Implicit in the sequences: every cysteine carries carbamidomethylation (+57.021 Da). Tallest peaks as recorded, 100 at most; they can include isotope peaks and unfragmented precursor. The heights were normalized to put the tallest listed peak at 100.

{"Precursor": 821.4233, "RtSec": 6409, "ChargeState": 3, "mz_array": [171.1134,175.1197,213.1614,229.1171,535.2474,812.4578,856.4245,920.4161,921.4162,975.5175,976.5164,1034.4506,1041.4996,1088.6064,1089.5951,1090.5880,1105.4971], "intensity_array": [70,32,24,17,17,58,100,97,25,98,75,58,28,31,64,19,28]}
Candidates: {"AEIKDALAYLVAVANPADEM(ox)SVR": "90%"}
PTMs: oxidation on M20; Error: -1.7 ppm; Matched intensity: 86%; Backbone bonds with an ion: 7 of 22; Precursor neutral mass: 2461.248 Da; Order not fixed by the main ion series: A1-A8, V11-V13, P16-V22
Fragment annotation: 171.1134: internal VA; 175.1197: y1; 213.1614: internal LV; 812.4578: b8; 856.4245: y8-CH4SO; 920.4161: y8; 921.4162: y8 isotope; 975.5175: b9; 976.5164: b9 isotope; 1034.4506: y9; 1041.4996: y10-CH4SO; 1088.6064: b10; 1105.4971: y10

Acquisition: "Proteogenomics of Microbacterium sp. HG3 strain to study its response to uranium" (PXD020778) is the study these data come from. Origin (species): Microbacterium sp. Experimental condition: strain: HG3. The digesting enzyme was trypsin. The instrument was Q Exactive HF.